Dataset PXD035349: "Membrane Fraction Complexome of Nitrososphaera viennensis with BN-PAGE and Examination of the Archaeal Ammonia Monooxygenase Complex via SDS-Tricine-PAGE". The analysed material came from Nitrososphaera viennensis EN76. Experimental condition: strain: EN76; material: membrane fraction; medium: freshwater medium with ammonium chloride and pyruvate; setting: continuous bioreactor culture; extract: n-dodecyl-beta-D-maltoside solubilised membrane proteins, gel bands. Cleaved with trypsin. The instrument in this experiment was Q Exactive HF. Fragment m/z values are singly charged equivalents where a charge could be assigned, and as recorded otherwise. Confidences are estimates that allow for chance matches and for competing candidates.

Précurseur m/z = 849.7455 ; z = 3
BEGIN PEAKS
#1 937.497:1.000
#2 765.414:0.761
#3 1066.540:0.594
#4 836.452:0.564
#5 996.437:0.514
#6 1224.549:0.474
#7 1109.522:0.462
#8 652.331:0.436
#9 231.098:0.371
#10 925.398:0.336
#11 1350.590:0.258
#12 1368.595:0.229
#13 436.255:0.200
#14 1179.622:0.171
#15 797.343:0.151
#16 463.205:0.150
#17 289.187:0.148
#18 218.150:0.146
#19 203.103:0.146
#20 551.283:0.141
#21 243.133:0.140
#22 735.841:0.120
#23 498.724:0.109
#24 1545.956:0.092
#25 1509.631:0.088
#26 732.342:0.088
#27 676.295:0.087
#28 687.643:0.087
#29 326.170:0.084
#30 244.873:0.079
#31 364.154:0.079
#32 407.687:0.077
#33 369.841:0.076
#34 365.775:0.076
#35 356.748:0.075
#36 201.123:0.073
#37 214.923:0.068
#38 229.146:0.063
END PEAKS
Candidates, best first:
  TEVSEHNQALDGSLETALTDFAAK 99%
Mods: none; Chemical formula: C108H171N29O42; Precursor error: +0.4 ppm; Explained intensity: 88%; Backbone bonds with an ion: 16 of 23; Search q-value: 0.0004; Protein match: Uncharacterized protein (NVIE_024760, A0A060HTE5); Species: Nitrososphaera viennensis
Annotated peaks: 218.150 y(2), 289.187 y(3), 436.255 y(4), 551.283 y(5), 652.331 y(6), 765.414 y(7), 836.452 y(8), 937.497 y(9), 1066.540 y(10), 1179.622 y(11), 231.098 b(2), 797.343 b(7), 925.398 b(8), 463.205 b(8)++, 996.437 b(9), 498.724 b(9)++, 1109.522 b(10), 1224.549 b(11), 1368.595 b(13), 201.123 y(2)-NH3, 1350.590 b(13)-H2O, 676.295 b(13)-NH3++, 732.342 b(14)-H2O++, 203.103 a(2), 243.133 int LE